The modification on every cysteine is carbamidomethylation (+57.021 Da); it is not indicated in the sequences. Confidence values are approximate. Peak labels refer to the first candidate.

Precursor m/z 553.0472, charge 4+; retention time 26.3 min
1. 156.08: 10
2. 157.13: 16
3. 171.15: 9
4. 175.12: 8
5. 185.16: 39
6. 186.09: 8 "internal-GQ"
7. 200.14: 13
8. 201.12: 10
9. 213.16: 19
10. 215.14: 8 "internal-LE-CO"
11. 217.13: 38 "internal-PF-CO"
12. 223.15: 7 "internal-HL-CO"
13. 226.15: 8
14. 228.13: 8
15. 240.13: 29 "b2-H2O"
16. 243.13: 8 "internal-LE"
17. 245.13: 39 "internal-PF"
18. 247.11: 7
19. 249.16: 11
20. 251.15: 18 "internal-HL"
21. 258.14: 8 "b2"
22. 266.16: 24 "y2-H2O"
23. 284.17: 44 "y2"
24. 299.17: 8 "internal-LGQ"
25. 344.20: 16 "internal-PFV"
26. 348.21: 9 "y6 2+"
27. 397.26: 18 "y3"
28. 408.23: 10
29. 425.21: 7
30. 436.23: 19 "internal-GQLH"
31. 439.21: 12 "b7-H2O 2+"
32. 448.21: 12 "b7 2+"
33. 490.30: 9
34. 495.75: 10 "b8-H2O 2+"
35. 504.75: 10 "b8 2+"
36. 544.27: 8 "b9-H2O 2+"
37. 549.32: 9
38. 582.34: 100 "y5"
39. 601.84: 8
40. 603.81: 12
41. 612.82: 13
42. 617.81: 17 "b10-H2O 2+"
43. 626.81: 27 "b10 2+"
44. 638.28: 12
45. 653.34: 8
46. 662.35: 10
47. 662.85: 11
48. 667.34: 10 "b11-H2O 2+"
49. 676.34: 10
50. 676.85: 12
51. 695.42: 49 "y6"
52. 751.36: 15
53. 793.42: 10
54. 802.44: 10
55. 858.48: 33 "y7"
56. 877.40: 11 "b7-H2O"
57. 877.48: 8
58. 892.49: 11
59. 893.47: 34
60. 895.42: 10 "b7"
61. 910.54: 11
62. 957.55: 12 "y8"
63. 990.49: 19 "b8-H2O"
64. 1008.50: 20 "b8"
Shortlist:
#1 EKLEEEHLPFVYLGQLHK: 99%
PTMs: none
Chemical formula: C103H157N25O29
Calculated mass: 2208.1579 Da
Error: +0.8 ppm
Backbone bonds with an ion: 9 of 17
Protein match: Hydrogenase expression/formation protein HypE, putative (COPRO5265_0753, B5Y8K3)
Protein positions: 264-281
Precursor neutral mass: 2208.160 Da
Order not shown by the fragments: E1-K2, L3-H7, P9-F10, G14-Q15, H17-K18

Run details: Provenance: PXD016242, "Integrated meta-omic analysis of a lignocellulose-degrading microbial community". Experimental condition: organism: SEM1b microbial consortium (Ruminiclostridium thermocellum, Coprothermobacter proteolyticus, Methanothermobacter thermautotrophicus and others); material: cells from culture; medium: spruce cellulose medium; time: 13 h. Peptides were produced with trypsin as the protease. Spectra were acquired by HCD fragmentation; the instrument was Q Exactive.